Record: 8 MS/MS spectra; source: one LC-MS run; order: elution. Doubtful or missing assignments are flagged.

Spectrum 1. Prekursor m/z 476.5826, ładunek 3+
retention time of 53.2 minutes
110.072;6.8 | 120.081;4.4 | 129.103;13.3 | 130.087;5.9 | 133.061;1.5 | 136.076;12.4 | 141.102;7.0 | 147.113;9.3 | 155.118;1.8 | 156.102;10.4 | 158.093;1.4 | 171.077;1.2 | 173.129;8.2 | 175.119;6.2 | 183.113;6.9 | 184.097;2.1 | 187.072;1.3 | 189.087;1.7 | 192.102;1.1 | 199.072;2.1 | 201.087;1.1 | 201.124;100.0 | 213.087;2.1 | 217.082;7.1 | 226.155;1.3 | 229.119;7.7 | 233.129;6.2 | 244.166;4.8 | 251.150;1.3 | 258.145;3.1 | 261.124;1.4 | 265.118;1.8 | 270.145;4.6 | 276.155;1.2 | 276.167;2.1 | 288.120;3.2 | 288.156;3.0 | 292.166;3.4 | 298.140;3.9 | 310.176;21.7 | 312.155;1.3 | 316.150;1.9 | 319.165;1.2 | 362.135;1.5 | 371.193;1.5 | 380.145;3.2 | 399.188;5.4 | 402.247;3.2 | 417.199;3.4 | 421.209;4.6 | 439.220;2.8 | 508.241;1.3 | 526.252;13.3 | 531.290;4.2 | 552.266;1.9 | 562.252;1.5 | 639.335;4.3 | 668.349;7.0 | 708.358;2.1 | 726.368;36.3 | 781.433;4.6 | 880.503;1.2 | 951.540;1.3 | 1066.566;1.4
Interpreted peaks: 110.07 H immonium; 136.08 Y immonium; 158.09 y1-NH3; 175.12 y1; 233.13 a2; 261.12 b2; 402.25 y3; 531.29 y4; 668.35 y5; 781.43 y6; 880.50 y7; 951.54 y8; 1066.57 y9
Candidates:
* PYTDAVIHEVQR (90%)
Explained intensity: 14%

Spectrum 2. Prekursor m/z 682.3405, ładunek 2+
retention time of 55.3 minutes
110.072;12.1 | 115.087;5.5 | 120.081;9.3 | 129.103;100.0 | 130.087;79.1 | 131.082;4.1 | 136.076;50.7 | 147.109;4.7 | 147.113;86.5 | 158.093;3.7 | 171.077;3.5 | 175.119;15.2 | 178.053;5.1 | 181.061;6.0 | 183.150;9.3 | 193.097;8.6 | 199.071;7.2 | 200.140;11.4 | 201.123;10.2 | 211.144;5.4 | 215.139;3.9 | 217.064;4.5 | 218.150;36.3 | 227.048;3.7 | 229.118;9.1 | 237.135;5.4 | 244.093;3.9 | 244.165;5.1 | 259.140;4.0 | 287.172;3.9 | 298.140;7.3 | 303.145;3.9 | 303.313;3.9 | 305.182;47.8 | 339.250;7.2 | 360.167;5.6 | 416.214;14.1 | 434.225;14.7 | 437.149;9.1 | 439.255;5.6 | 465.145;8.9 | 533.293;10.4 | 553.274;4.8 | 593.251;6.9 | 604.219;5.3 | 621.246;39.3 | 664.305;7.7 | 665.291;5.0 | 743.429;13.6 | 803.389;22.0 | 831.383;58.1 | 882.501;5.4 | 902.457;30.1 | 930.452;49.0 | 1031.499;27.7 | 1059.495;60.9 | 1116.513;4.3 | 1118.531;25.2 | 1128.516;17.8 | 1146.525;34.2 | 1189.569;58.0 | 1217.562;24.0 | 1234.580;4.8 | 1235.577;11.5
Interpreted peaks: 129.10 y1-H2O; 130.09 y1-NH3; 136.08 Y immonium; 147.11 y1; 183.15 internal PI-CO; 200.14 y2-H2O; 201.12 y2-NH3; 211.14 internal PI; 217.06 a2; 218.15 y2; 227.05 b2-H2O; 229.12 internal VE; 287.17 y3-H2O; 305.18 y3; 416.21 y4-H2O; 434.23 y4; 437.15 a4; 439.26 internal PIVE; 465.15 b4; 533.29 y5; 593.25 a5; 604.22 b5-NH3; 621.25 b5; 743.43 y7; 803.39 a7; 831.38 b7; 882.50 y8-NH3; 902.46 a8; 930.45 b8; 1031.50 a9; 1059.50 b9; 1118.53 a10; 1128.52 b10-H2O; 1146.53 b10; 1189.57 a11; 1217.56 b11
Candidates:
* C(pyrocam)TGYRPIVESAK (75%)

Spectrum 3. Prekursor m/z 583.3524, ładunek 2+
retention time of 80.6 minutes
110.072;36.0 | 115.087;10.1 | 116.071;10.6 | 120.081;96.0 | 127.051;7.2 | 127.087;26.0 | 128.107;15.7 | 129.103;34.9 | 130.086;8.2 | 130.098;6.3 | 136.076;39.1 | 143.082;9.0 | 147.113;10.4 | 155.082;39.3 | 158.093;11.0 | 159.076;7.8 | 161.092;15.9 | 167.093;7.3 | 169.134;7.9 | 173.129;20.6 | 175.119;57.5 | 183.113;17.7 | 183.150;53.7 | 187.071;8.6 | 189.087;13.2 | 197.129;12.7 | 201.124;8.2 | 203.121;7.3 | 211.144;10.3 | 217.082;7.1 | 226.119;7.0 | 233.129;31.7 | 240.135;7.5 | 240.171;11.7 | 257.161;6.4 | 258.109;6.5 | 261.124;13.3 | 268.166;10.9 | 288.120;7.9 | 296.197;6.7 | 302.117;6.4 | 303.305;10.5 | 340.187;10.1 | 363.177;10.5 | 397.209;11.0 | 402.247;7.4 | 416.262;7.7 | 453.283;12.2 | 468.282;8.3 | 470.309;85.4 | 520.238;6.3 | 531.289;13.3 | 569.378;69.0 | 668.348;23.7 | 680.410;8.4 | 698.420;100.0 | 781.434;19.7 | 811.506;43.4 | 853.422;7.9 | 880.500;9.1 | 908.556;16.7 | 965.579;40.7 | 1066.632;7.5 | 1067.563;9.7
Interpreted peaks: 127.09 internal GP-CO; 155.08 internal GP; 158.09 y1-NH3; 159.08 internal TG; 169.13 internal VP-CO; 173.13 a2; 175.12 y1; 183.11 b2-H2O; 183.15 internal PI-CO; 197.13 internal VP; 201.12 b2; 211.14 internal PI; 240.14 b3-H2O; 257.16 y2-NH3; 268.17 internal GPI; 296.20 internal VPV; 340.19 internal PIE; 397.21 internal GPIE; 453.28 y4-NH3; 468.28 b5; 470.31 y4; 569.38 y5; 680.41 y6-H2O; 698.42 y6; 811.51 y7; 908.56 y8; 965.58 y9; 1066.63 y10
Candidates:
* VTGPIEVPVVR (99%)
Explained intensity: 56%

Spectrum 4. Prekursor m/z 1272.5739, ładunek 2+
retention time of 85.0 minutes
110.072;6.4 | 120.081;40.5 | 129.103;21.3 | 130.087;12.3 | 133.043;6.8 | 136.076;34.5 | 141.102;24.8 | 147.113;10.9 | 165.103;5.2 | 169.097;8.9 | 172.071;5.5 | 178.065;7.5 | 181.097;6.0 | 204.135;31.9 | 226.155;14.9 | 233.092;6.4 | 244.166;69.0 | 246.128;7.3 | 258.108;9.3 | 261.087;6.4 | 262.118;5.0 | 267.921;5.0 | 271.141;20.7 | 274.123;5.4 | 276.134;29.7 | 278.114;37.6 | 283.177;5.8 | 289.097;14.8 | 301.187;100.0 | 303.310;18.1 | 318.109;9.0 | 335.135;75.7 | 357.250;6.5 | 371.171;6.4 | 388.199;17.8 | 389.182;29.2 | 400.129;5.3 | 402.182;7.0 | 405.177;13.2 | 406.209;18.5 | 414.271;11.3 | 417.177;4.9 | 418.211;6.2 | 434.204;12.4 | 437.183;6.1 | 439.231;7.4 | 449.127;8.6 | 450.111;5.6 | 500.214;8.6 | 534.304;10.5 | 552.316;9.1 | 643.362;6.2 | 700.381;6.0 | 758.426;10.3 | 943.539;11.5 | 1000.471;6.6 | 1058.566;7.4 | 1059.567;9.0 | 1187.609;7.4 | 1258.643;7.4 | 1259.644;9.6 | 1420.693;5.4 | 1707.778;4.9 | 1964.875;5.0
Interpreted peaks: 120.08 F immonium; 129.10 y1-H2O; 130.09 y1-NH3; 133.04 C(cam) immonium; 136.08 Y immonium; 147.11 y1; 226.16 y2-H2O; 244.17 y2; 261.09 b2-NH3; 271.14 internal NGV; 278.11 b2; 289.10 internal GAC(cam); 318.11 b3-NH3; 335.14 b3; 357.25 y3; 402.18 internal GAC(cam)L; 405.18 internal FQE; 406.21 a4; 417.18 b4-NH3; 418.21 internal NGVF; 434.20 b4; 449.13 internal C(cam)C(cam)Q; 450.11 internal EC(cam)C(cam); 758.43 y7; 943.54 y8; 1058.57 y9; 1059.57 y9 isotope; 1187.61 y10; 1258.64 y11; 1259.64 y11 isotope
Candidates:
* YNGVFQEC(cam)C(cam)QAEDK(cam)GAC(cam)LLPK (70%)

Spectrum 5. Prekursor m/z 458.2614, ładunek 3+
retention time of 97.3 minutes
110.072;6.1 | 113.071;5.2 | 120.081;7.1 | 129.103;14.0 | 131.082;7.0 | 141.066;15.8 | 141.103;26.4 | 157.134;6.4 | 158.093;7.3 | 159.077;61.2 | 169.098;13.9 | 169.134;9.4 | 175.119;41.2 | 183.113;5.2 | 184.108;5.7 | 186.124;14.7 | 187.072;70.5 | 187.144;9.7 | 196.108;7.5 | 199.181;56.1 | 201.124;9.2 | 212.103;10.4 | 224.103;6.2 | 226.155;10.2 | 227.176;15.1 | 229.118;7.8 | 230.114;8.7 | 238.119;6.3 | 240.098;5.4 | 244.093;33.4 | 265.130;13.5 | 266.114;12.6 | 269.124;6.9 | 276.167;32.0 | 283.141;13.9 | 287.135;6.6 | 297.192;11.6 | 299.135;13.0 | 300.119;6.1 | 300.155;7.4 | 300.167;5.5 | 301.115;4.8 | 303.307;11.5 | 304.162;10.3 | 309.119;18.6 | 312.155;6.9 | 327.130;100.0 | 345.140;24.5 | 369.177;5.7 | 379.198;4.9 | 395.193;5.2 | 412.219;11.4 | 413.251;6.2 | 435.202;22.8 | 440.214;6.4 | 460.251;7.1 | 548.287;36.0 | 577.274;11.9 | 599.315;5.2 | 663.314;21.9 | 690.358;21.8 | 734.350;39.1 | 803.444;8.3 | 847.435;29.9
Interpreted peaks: 158.09 y1-NH3; 175.12 y1; 199.18 a2; 227.18 b2; 287.14 y2-NH3; 300.16 internal LAD; 304.16 y2; 413.25 internal LNK(cam); 435.20 y3; 548.29 y4; 663.31 y5; 734.35 y6; 847.44 y7
Candidates:
* LLNK(cam)LADLMER (65%)
* (cam)-LLNKLADLMER (5%)
Too few site-determining ions to place the modification firmly.

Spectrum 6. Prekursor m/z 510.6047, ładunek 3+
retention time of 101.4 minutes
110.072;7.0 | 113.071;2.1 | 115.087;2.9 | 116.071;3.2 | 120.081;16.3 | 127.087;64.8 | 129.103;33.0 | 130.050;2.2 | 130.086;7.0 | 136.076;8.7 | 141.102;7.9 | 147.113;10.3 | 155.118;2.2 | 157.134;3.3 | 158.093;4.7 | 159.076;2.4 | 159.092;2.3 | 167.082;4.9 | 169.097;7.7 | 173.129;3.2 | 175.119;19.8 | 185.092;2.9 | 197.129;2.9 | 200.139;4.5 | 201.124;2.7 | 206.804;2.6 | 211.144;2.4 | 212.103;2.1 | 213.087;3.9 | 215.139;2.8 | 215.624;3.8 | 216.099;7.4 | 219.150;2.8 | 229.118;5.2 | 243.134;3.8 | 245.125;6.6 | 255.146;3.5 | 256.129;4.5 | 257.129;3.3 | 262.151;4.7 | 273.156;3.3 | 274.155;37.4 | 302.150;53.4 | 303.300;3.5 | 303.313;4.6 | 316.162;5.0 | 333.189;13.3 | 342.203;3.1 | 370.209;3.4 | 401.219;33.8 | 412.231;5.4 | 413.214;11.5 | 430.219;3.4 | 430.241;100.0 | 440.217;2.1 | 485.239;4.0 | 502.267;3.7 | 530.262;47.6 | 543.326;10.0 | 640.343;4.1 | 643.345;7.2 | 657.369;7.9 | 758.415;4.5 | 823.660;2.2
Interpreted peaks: 120.08 F immonium; 127.09 a1; 141.10 internal PA-CO; 158.09 y1-NH3; 159.08 internal AS; 169.10 internal PA; 175.12 y1; 201.12 internal VE-CO; 211.14 internal LP; 215.14 internal EL-CO; 215.62 y4^2; 216.10 internal TN; 229.12 internal VE; 243.13 internal EL; 245.13 y2-NH3; 256.13 internal PAS; 262.15 y2; 274.16 a2; 302.15 b2; 316.16 y3-NH3; 333.19 y3; 342.20 internal VEL; 401.22 b3; 412.23 y4-H2O; 413.21 y4-NH3; 430.24 y4; 502.27 a4; 530.26 b4; 543.33 y5; 640.34 y6-NH3; 643.35 b5; 657.37 y6; 758.42 y7
Candidates:
* (cam)-PFVELETNLPASR (75%)

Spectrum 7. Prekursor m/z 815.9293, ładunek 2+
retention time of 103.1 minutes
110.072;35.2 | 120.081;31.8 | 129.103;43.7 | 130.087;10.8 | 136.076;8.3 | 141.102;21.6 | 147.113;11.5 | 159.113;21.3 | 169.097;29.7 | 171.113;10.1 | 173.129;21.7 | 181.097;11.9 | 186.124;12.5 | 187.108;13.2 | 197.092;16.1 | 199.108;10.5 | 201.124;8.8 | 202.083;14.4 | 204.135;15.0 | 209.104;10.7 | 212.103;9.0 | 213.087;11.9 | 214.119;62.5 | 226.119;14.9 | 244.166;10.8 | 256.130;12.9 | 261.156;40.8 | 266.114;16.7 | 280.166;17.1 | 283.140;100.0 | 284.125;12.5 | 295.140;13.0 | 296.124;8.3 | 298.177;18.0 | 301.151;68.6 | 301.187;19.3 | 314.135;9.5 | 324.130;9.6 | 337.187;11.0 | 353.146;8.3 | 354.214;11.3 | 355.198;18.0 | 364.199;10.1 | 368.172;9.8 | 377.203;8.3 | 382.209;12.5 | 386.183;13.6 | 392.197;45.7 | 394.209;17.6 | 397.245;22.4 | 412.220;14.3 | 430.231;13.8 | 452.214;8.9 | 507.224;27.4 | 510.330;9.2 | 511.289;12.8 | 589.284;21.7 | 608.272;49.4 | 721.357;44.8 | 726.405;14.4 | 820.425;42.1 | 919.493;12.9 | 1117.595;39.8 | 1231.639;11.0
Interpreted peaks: 171.11 internal PT-CO; 173.13 internal TV-CO; 181.10 internal PT-H2O; 186.12 a2; 187.11 y1-NH3; 197.09 b2-NH3; 199.11 internal PT; 201.12 internal TV; 202.08 internal NS; 204.14 y1; 212.10 internal NP; 214.12 b2; 261.16 y2; 280.17 internal PTV-H2O; 283.14 b3-H2O; 284.13 b3-NH3; 298.18 internal PTV; 301.15 b3; 382.21 b4-H2O; 392.20 y3; 397.25 internal PTVV; 412.22 internal VNPT; 507.22 y4; 510.33 internal PTVVL; 608.27 y5; 721.36 y6; 820.43 y7; 919.49 y8; 1117.60 y10; 1231.64 y11
Candidates:
* VNSVNPTVVLTDMGK(cam) (45%)
* VNSVNPTVVLTDM(cam)GK (30%)
Too few site-determining ions to place the modification firmly.

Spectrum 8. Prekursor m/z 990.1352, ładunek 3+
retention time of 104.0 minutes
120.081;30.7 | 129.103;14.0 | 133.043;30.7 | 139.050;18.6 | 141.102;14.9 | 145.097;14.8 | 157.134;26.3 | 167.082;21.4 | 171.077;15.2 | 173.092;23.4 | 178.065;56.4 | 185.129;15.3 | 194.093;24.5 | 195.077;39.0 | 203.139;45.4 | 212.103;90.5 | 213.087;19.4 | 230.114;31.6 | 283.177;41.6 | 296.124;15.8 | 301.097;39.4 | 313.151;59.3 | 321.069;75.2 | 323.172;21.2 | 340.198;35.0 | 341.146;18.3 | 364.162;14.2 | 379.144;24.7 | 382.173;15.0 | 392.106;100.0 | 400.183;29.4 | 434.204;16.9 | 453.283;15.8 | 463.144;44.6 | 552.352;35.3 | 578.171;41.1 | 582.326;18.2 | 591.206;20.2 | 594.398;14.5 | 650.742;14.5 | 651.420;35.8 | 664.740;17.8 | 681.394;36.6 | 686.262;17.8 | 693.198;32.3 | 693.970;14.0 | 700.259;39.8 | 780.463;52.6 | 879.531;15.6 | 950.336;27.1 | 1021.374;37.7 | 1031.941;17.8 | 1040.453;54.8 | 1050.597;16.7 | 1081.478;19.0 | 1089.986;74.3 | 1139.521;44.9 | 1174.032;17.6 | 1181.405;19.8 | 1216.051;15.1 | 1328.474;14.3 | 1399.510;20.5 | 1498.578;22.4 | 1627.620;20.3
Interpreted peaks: 120.08 F immonium; 133.04 a1; 145.10 internal TA-CO; 173.09 internal TA; 185.13 y2-H2O; 203.14 y2; 212.10 internal TQ-H2O; 230.11 internal TQ; 283.18 internal PK(cam); 321.07 b2; 340.20 internal GPK(cam); 379.14 internal AC(cam)F; 392.11 b3; 453.28 internal GPK(cam)L; 463.14 b4; 578.17 b5; 591.21 b10^2; 594.40 internal PK(cam)LVV; 664.74 b11^2; 693.20 b6; 700.26 b12^2; 950.34 b8; 1021.37 b9; 1031.94 b18-NH3^2; 1040.45 b18^2; 1081.48 b19-NH3^2; 1089.99 b19^2; 1139.52 b20^2; 1174.03 b21-H2O^2; 1181.41 b10; 1328.47 b11; 1399.51 b12; 1498.58 b13; 1627.62 b14
Candidates:
* C(cam)C(cam)AADDKEAC(cam)FAVEGPK(cam)LVVSTQTALA (70%)

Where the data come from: The specimen is from Mus musculus. Recorded for this sample: strain: C57BL/6J; material: isolated lung alveolar type 2 cells; genotype: Sftpc I73T knock-in with Emc3 deletion in AT2 cells (I73T/CreERT;Emc3 flox/flox). Proteins were proteolysed with trypsin. Run on Q Exactive HF, fragmented with HCD.